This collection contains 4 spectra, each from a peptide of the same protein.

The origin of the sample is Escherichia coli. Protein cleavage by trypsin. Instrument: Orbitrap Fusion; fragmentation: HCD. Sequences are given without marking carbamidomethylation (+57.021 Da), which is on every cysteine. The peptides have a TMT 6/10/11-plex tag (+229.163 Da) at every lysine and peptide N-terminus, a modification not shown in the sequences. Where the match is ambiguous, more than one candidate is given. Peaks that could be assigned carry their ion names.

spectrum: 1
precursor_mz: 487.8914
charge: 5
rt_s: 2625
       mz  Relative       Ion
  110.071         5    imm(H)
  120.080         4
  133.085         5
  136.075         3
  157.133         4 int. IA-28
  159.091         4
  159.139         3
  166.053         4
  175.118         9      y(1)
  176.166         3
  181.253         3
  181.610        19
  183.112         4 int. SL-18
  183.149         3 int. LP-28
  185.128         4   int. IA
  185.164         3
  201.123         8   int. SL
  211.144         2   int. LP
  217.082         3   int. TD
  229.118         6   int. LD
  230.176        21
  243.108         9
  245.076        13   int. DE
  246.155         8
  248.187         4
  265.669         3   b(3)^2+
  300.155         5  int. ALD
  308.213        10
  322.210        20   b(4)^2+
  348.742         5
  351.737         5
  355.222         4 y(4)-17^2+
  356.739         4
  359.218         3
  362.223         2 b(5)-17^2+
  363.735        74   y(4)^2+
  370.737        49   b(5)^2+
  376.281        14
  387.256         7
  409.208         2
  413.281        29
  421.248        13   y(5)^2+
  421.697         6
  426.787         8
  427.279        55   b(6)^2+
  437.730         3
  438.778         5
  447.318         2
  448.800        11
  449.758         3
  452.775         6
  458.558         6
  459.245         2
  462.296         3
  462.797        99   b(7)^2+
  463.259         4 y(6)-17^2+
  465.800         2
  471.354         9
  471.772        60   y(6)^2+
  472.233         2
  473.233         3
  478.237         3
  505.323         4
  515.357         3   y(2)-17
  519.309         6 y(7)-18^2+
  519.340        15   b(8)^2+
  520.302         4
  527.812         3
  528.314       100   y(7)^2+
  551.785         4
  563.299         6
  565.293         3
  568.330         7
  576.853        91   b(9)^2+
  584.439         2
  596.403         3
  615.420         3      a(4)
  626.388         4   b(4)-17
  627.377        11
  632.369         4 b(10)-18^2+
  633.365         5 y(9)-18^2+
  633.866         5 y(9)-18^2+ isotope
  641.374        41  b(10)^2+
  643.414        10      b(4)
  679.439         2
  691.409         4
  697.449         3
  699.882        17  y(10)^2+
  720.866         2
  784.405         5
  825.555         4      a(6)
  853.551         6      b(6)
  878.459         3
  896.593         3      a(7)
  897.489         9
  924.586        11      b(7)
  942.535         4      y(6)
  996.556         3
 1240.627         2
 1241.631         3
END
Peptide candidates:
1. RGSLPIALDEVITDGHKR [99%]

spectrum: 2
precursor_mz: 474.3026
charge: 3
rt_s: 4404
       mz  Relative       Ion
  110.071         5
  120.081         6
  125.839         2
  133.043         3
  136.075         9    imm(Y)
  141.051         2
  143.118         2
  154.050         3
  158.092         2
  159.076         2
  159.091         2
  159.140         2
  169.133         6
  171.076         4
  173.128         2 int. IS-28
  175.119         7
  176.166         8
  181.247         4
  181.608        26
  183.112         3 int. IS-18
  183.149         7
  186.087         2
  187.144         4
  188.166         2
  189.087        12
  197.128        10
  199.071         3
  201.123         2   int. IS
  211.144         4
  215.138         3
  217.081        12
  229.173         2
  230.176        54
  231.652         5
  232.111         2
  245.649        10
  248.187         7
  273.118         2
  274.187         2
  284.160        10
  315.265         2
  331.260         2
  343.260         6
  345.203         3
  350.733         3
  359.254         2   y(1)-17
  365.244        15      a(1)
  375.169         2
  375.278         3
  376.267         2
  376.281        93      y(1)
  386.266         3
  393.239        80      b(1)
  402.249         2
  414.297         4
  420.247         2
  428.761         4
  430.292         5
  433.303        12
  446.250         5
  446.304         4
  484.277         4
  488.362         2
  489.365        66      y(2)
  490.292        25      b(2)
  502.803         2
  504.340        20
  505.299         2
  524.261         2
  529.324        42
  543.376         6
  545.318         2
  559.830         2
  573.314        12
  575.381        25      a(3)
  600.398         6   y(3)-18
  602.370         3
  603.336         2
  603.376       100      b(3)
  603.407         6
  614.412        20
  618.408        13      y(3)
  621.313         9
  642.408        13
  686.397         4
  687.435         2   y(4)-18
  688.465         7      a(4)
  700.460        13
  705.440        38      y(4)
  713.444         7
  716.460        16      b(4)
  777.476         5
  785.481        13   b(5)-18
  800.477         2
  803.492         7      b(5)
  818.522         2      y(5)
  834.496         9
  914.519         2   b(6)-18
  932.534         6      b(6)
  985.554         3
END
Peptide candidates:
1. YPLISELK [99%]

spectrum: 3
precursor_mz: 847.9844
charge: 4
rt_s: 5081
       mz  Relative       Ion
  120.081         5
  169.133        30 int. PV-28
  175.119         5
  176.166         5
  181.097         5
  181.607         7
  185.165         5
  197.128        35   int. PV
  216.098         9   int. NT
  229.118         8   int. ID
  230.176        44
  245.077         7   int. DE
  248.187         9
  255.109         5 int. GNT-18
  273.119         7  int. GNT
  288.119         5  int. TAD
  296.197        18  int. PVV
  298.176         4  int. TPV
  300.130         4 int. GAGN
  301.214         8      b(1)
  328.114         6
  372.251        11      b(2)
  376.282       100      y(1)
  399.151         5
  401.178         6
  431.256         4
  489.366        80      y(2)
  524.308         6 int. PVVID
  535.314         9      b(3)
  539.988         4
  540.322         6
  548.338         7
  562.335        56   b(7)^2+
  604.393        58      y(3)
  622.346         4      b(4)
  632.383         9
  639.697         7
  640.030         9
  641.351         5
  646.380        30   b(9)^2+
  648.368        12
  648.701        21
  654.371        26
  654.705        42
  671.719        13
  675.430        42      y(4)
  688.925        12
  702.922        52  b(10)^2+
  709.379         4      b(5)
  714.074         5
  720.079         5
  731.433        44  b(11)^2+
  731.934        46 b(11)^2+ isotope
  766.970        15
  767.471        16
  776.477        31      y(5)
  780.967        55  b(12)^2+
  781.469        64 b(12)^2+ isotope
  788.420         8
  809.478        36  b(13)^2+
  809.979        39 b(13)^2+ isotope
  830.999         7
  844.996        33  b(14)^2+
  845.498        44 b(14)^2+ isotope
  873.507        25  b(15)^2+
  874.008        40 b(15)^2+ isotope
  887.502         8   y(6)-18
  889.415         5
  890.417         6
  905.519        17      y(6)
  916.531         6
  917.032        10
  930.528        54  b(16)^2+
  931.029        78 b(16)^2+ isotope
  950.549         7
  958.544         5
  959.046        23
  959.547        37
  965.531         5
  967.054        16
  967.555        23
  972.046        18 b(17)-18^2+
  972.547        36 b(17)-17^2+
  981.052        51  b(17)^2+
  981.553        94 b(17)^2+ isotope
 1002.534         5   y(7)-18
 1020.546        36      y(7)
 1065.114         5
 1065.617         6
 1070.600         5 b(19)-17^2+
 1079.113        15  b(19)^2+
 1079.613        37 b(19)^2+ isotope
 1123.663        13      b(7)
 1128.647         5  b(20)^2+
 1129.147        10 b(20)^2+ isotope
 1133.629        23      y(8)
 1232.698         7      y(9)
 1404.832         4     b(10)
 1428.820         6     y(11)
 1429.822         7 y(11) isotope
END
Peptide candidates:
1. AAYSSGKPAIGVGAGNTPVVIDETADIK [99%]

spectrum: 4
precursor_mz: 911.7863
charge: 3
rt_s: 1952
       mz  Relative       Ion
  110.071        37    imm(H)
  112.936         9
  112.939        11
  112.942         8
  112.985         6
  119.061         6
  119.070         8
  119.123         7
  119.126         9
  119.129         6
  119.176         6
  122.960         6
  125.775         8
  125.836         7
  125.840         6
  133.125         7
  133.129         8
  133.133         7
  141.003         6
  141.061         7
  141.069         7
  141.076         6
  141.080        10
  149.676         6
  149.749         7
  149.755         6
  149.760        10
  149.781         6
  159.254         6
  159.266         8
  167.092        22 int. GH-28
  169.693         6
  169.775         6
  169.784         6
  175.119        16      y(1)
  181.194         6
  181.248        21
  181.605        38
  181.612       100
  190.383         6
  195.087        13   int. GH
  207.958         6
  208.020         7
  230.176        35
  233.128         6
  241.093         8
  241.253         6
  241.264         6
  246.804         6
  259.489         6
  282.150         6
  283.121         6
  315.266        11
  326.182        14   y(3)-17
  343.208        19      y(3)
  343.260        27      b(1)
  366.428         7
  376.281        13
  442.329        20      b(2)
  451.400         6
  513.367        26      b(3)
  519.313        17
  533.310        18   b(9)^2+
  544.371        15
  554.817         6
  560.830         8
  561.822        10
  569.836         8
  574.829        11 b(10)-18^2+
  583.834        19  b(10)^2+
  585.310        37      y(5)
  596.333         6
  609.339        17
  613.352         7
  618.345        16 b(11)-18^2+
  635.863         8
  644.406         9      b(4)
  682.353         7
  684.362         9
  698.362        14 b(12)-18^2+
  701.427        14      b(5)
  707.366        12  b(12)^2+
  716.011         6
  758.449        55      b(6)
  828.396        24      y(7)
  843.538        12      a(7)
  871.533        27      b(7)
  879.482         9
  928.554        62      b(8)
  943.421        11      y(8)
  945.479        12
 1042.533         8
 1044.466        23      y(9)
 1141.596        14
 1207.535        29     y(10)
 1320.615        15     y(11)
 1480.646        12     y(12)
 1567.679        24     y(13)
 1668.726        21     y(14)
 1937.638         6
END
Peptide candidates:
1. LVAMGGIGHTSCLYTDQDNQPAR [99%]

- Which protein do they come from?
  Bifunctional aldehyde-alcohol dehydrogenase AdhE (adhE, P0A9Q8).

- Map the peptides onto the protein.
  AAYSSGKPAIGVGAGNTPVVIDETADIK (201-228), LVAMGGIGHTSCLYTDQDNQPAR (359-381), RGSLPIALDEVITDGHKR (464-481), YPLISELK (848-855).

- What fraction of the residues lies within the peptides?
  77/891 residues (9%).